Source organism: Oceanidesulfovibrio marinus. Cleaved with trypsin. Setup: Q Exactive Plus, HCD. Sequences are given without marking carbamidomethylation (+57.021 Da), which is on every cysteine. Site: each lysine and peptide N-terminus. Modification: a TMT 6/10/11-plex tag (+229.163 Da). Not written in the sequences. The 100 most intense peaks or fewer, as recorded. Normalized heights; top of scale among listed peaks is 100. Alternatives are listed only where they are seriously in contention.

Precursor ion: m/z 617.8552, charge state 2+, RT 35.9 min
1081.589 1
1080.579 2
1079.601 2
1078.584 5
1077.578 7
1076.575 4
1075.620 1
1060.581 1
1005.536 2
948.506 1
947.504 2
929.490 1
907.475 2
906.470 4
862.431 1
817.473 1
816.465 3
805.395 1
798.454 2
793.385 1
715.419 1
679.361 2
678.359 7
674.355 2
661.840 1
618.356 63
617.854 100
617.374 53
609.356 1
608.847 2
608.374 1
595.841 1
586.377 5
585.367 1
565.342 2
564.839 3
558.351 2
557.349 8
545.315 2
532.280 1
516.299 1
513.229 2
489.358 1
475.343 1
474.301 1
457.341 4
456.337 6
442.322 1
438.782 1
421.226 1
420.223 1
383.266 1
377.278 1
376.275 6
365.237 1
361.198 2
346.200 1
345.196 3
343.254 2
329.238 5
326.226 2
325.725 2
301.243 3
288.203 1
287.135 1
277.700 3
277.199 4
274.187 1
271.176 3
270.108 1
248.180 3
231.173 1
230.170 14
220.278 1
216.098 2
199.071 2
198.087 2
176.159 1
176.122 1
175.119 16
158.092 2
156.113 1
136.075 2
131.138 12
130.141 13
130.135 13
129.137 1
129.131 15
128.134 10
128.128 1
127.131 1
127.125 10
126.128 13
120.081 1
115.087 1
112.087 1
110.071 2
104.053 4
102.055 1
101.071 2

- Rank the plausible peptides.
  1. VLDSATMLR, probability 99%

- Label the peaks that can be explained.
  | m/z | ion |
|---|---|
| 617.854 | precursor(2+) |
| 618.356 | precursor(2+) 13C |
| 175.119 | y1 |
| 129.131 | reporter |
| 230.170 | intact tag |
| 130.141 | reporter |
| 126.128 | reporter |
| 130.135 | reporter |
| 131.138 | reporter |
| 127.125 | reporter |
| 128.134 | reporter |
| 557.349 | b3 |
| 678.359 | y6 |
| 329.238 | b1 |
| 104.053 | imm M |
| 906.470 | y8 |
| 301.243 | a1 |
| 816.465 | b6 |
| 271.176 | y2-NH3 |
| 158.092 | y1-NH3 |
| 947.504 | b7 |
| 608.847 | precursor-H2O(2+) |
| 558.351 | b3 13C |
| 679.361 | y6 13C |
| 798.454 | b6-H2O |
| 907.475 | y8 13C |
| 793.385 | y7 |
| 715.419 | b5 |
| 442.322 | b2 |
| 127.131 | reporter |
| 128.128 | reporter |
| 231.173 | intact tag 13C |
| 1060.581 | b8 |
| 129.137 | reporter |
| 112.087 | imm R-NH3 |
| 929.490 | b7-H2O |
| 288.203 | y2 |
| 176.122 | y1 13C |
| 948.506 | b7 13C |
| 817.473 | b6 13C |